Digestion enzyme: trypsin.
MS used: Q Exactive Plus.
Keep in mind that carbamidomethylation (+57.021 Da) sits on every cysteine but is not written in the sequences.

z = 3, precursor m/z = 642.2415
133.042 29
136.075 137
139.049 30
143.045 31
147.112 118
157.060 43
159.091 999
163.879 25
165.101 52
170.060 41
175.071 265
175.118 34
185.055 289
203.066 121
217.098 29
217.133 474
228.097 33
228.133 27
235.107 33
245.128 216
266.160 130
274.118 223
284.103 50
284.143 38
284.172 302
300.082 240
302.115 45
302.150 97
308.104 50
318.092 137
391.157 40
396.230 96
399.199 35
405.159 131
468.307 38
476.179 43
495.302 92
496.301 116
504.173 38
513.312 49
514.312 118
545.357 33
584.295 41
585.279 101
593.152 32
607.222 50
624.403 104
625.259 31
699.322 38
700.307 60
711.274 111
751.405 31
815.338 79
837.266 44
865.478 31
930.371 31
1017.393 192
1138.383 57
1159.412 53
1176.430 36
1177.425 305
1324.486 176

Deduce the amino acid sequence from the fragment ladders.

Precursor m/z = 642.2415, charge = 3+, neutral mass = 1923.703 Da.

y ladder from the C-terminus, baseline water + proton = 19.018:
y1 147.112: +128.094 = K
y2 284.172: +137.060 = H
y3 399.199: +115.027 = a gap consistent with D
y4 585.279: +186.080 = W
y5 700.307: +115.028 = D
y6 815.338: +115.031 = D
y7 930.371: +115.033 = D
y8 1017.393: +87.022 = S
y9 1177.425: +160.032 = C(+57.02)
y10 1324.486: +147.061 = F
From: last y ion; to: whole peptide (MH+); difference: 600.22 = an open gap

Reading the b ions from the N-terminus, with a proton (1.007) as the start:
b2 203.066: +202.059 = a gap, perhaps A + M, or D + S
b3 318.092: +115.026 = D
b4 504.173: +186.081 = W

The complement of y 1324.486 lies 97.06 from b 504.173: P

Putting the steps together: <gap 202.059>DWPFCSDDDW<gap 115.027>HK. This is not a full sequence.

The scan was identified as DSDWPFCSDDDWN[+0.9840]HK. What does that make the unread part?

202.059: DS, 202.059 by calculation
115.027: N[+0.9840], 115.027 by calculation
The peptide's calculated mass is 1923.701 Da.

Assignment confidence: high
Fragment assignments:
y1 +K: 147.112
y2 +H: 284.172
y3 +N[+0.9840]: 399.199
y4 +W: 585.279
y5 +D: 700.307
y6 +D: 815.338
y7 +D: 930.371
y8 +S: 1017.393
y9 +C: 1177.425
y10 +F: 1324.486
y11++ +P: 711.274
b2 +DS: 203.066
b3 +D: 318.092
b4 +W: 504.173
y2-H2O: 266.160
y9-H2O: 1159.412
b2-H2O: 185.055
b3-H2O: 300.082
a2: 175.071
a4: 476.179
int(PF-CO): 217.133
int(PF): 245.128
int(DW-CO): 274.118
int(DW): 302.115
int(FC): 308.104
int(PFC): 405.159
int(PFCSD): 607.222
immonium C(cam): 133.042
immonium W: 159.091